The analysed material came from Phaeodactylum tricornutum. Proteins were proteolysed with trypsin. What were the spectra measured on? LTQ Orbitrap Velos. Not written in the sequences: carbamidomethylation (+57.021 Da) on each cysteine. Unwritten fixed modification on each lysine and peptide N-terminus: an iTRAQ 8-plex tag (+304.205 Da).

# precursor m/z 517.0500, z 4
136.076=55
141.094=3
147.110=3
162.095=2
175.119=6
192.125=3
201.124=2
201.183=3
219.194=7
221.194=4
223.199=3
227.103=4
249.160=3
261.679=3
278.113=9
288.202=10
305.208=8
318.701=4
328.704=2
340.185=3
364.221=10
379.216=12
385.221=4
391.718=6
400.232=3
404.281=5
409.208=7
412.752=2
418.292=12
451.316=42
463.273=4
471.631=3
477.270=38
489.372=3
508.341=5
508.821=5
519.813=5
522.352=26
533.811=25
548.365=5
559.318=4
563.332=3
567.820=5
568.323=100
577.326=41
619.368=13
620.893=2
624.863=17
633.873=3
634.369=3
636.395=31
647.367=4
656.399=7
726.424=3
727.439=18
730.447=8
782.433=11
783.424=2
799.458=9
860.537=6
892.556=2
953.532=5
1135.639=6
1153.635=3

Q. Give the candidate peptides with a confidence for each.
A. HTIAPEISLYNAK (99%)

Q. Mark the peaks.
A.
imm Y	136.076
internal IS	201.124
internal PE	227.103
y2(2+)	261.679
internal YN	278.113
y3(2+)	318.701
b3(2+)	328.704
internal PEI	340.185
b4(2+)	364.221
y4-NH3(2+)	391.718
y4(2+)	400.232
b5(2+)	412.752
y1	451.316
b6(2+)	477.270
y2	522.352
b7(2+)	533.811
b8-H2O(2+)	568.323
b8(2+)	577.326
y3-NH3	619.368
b9-H2O(2+)	624.863
b9(2+)	633.873
b9(2+) iso1	634.369
y3	636.395
b3	656.399
b4	727.439
y4-NH3	782.433
y4	799.458
b6	953.532
b8-H2O	1135.639

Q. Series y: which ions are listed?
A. y1, y2, y3 and y4.

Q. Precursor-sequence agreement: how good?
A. Theoretical m/z = 517.0530, thus error = -5.8 ppm.